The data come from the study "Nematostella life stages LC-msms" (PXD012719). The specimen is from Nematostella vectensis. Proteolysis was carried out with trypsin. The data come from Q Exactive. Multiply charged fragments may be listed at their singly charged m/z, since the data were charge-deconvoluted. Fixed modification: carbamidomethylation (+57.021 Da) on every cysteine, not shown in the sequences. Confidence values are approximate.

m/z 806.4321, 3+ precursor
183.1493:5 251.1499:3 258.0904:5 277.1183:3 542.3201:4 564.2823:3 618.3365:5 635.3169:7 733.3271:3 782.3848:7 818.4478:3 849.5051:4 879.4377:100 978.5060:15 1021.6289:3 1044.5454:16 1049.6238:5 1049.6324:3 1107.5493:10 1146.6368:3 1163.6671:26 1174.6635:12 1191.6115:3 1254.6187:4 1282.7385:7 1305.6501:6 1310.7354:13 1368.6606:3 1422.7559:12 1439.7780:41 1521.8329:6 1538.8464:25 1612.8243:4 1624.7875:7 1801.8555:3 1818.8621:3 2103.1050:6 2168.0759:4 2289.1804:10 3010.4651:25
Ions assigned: 564.2823 is y5, 635.3169 is y6, 782.3848 is y7, 879.4377 is y8, 978.5060 is y9, 1107.5493 is y10, 1254.6187 is y11, 1368.6606 is y12, 2103.1050 is y19, 2289.1804 is y20, 542.3201 is b4, 849.5051 is b7, 1049.6238 is b9, 1163.6671 is b10, 1310.7354 is b11, 1439.7780 is b12, 1538.8464 is b13, 818.4478 is b14++, 1146.6368 is b10-NH3, 1422.7559 is b12-NH3, 1521.8329 is b13-NH3, 1021.6289 is a9, 1282.7385 is a11, 277.1183 is internal-FE
Ranked matches:
#1 KWARPPISLNFEVPFACSGLK (very strong)
Mods: only the fixed ones; Formula: C113H173N29O28S; Calculated mass: 2416.2726 Da; Matched intensity: 75%; Bond coverage: 12 of 20; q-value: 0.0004; Source protein: MHD domain-containing protein (NEMVEDRAFT_v1g102934, A7S370); Taxon: Nematostella vectensis; Neutral mass: 2416.274 Da